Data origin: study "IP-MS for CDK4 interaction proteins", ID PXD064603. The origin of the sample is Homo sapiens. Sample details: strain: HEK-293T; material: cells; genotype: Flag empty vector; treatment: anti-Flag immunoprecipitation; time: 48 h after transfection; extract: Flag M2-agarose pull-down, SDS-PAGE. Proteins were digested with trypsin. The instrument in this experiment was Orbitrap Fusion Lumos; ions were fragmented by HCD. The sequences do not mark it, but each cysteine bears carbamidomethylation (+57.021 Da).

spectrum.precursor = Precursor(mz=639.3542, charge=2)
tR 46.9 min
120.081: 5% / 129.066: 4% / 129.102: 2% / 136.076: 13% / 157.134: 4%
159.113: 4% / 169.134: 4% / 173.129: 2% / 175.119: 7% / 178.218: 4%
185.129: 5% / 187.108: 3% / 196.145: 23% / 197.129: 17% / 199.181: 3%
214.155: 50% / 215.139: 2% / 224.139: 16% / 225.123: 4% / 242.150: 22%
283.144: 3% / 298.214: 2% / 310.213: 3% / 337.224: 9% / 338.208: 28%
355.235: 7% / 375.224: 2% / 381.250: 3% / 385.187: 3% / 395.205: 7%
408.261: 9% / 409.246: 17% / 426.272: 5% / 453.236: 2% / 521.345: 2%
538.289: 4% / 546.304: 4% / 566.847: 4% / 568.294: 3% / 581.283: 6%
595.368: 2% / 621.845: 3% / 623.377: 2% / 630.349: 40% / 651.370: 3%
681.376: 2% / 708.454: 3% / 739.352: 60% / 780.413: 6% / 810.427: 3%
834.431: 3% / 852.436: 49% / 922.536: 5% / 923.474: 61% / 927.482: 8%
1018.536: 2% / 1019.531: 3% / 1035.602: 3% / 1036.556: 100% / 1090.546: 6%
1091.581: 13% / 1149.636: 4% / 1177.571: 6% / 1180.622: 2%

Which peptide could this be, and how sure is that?
QILALTGWGYR
Conf.: 0.99
Competing matches: nothing close

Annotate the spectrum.
| m/z | ion |
|---|---|
| 136.076 | imm Y |
| 157.134 | internal LA-CO |
| 175.119 | y_1 |
| 185.129 | internal LA |
| 197.129 | internal LT-H2O |
| 214.155 | a_2 |
| 215.139 | internal LT |
| 224.139 | b_2-H2O |
| 225.123 | b_2-NH3 |
| 242.150 | b_2 |
| 298.214 | internal ILA |
| 337.224 | b_3-H2O |
| 338.208 | b_3-NH3 |
| 355.235 | b_3 |
| 395.205 | y_3 |
| 408.261 | b_4-H2O |
| 409.246 | b_4-NH3 |
| 426.272 | b_4 |
| 453.236 | y_8-H2O^2+ |
| 521.345 | b_5-H2O |
| 581.283 | y_4 |
| 623.377 | b_6-NH3 |
| 630.349 | precursor-H2O^2+ |
| 739.352 | y_6 |
| 834.431 | y_7-H2O |
| 852.436 | y_7 |
| 923.474 | y_8 |
| 1019.531 | y_9-NH3 |
| 1036.556 | y_9 |
| 1149.636 | y_10 |

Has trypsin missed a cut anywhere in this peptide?
Zero.

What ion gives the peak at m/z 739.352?
m/z 739.352 is assigned as y_6, that is, the last 6 residues (TGWGYR), charge 1+.

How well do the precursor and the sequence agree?
Computed m/z 639.3537, giving +0.8 ppm error.

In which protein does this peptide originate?
Maspardin (SPG21, Q9NZD8), residues 62 to 72.